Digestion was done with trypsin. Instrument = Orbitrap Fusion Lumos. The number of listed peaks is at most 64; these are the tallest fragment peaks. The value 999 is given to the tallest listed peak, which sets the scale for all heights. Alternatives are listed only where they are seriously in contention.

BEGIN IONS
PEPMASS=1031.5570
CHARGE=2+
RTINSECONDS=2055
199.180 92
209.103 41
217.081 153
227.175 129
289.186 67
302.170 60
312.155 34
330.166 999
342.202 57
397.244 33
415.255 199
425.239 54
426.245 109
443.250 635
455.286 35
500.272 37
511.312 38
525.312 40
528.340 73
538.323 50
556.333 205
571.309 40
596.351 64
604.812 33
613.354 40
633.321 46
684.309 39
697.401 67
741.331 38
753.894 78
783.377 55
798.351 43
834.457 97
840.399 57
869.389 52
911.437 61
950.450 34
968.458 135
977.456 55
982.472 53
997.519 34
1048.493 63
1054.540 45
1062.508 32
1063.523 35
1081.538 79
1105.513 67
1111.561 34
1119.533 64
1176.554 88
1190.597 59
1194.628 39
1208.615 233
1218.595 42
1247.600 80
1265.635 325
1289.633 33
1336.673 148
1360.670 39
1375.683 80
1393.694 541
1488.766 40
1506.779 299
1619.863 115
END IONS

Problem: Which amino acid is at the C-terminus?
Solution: K, that is, lysine.

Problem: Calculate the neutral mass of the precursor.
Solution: Evaluating 2 × (m/z − 1.00728) gives 2061.099 Da.

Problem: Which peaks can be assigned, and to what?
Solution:
289.19: y_3
426.25: y_4
525.31: y_5
596.35: y_6
697.40: y_7
834.46: y_8
997.52: y_9
1054.54: y_10
1111.56: y_11
1208.62: y_12
604.81: y_12(2+)
1265.64: y_13
633.32: y_13(2+)
1336.67: y_14
1393.69: y_15
1506.78: y_16
753.89: y_16(2+)
1619.86: y_17
217.08: b_2
330.17: b_3
443.25: b_4
556.33: b_5
1190.60: y_12-18
1375.68: y_15-18
1488.77: y_16-18
312.16: b_3-18
425.24: b_4-18
538.32: b_5-18
302.17: a_3
415.26: a_4
528.34: a_5
199.18: internal LI-28
209.10: internal HA
227.18: internal LI
342.20: internal DLI
455.29: internal DLII

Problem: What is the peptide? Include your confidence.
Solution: TDLIIIGAGPGGYHTAVHAAK, 0.99

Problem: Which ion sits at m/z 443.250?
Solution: The peak at m/z 443.250 comes from b_4, that is, the first 4 residues (TDLI), charge 1+.